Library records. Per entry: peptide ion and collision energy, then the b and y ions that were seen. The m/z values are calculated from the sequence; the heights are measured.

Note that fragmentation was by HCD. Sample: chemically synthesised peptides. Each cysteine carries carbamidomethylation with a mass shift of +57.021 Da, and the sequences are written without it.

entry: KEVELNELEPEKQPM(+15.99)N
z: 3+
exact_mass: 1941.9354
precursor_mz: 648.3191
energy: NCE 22
peak_mz,norm. int.,ion
430.2025,100.0,y7++
859.3978,44.7,y7
842.4254,21.2,b7
1084.5521,20.3,b9
421.7163,15.0,b7++
542.7797,14.1,b9++
377.1489,13.6,y3
955.5095,10.5,b8
478.2584,9.9,b8++
783.9041,9.1,b13++
988.4404,4.9,y8
905.9482,4.8,b15++
133.0608,4.1,y1
599.3399,3.7,b5
713.3828,2.8,b6
494.7238,2.6,y8++
633.3025,2.6,y5
762.3451,1.6,y6
505.2075,1.3,y4
719.8748,1.1,b12++
280.0962,0.8,y2
551.2659,0.7,y9++
258.1448,0.6,b2
591.3060,0.6,b10++
1101.5245,0.5,y9
832.4305,0.4,b14++
1438.7424,0.4,b12
729.3506,0.3,y12++
615.7872,0.3,y10++
1310.6475,0.2,b11
655.8273,0.2,b11++
672.8087,0.1,y11++
793.8719,0.1,y13++

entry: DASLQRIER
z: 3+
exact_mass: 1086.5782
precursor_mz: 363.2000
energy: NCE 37
peak_mz,norm. int.,ion
175.1190,100.0,y1
451.2643,94.8,y7++
351.2063,46.0,y5++
417.2456,45.9,y3
407.7483,40.9,y6++
304.1616,28.1,y2
187.0713,24.5,b2
287.1770,17.4,y4++
486.7829,13.7,y8++
701.4053,2.8,y5
274.1034,1.8,b3
573.3467,1.5,y4
209.1264,1.0,y3++

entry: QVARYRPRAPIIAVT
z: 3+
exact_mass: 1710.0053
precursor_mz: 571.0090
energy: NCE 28
peak_mz,norm. int.,ion
746.9466,100.0,b13++
796.4808,34.2,b14++
120.0655,31.3,y1
711.4280,17.1,b12++
219.1339,16.3,y2
654.8860,8.9,b11++
387.7221,5.6,b6++
549.8176,2.7,b9++
514.2991,2.5,b8++
937.5829,1.3,y9
547.3456,1.2,y10++
469.2951,1.2,y9++
228.1343,0.8,b2
228.1399,0.8,b4++
290.1711,0.7,y3

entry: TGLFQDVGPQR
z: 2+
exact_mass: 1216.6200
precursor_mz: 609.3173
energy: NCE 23
peak_mz,norm. int.,ion
457.2518,100.0,y4
799.4057,62.5,y7
671.3471,56.1,y6
272.1605,54.6,b3
946.4741,49.4,y8
473.7407,42.5,y8++
556.3202,31.6,y5
530.2827,27.2,y9++
400.2303,25.4,y3
419.2289,21.4,b4
761.3828,21.4,b7
662.3144,16.0,b6
547.2875,14.5,b5
175.1190,8.9,y1
159.0764,8.8,b2
818.4043,6.5,b8
558.7935,5.7,y10++
1043.5156,2.9,b10
1059.5582,2.6,y9
303.1775,1.3,y2
1116.5796,1.1,y10

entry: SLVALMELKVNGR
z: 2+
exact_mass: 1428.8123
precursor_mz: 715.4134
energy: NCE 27
peak_mz,norm. int.,ion
946.5139,100.0,y8
615.3535,96.3,b6
615.3553,96.3,y11++
565.8212,72.2,y10++
815.4734,62.6,y7
371.2289,58.0,b4
1059.5979,53.1,y9
1130.6350,52.4,y10
201.1234,42.2,b2
300.1918,40.5,b3
573.3467,38.8,y5
686.4308,33.6,y6
445.2518,30.8,y4
484.3130,24.8,b5
530.3026,20.3,y9++
744.3961,18.2,b7
346.1833,17.1,y3
1229.7035,16.4,y11
175.1190,11.4,y1
1084.6434,10.3,b10
857.4801,10.3,b8
473.7606,5.1,y8++
232.1404,3.9,y2

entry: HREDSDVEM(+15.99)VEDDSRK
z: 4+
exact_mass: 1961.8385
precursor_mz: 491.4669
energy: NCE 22
peak_mz,norm. int.,ion
558.2247,100.0,b9++
620.2998,47.9,y5
372.4856,37.4,b9+++
484.7070,36.5,b8++
607.7590,31.9,b10++
713.3118,30.3,y12++
269.6221,23.6,b4++
749.3424,23.4,y6
370.6516,17.2,b6++
310.6536,16.2,y5++
612.2823,15.9,y10++
420.1858,15.8,b7++
672.2803,10.7,b11++
375.1748,9.9,y6++
505.2729,9.7,y4
195.6266,8.3,y3++
448.5226,7.8,b11+++
562.7480,7.2,y9++
424.7090,7.2,y7++
253.1401,7.0,y4++
498.2267,6.5,y8++
147.1128,6.1,y1
848.4108,5.3,y7
390.2459,5.1,y3
606.2516,4.7,b15+++
405.5084,4.3,b10+++
787.3072,3.2,b13++
313.1381,2.8,b5++
669.7957,2.8,y11++
729.7937,2.6,b12++
740.2958,2.4,b6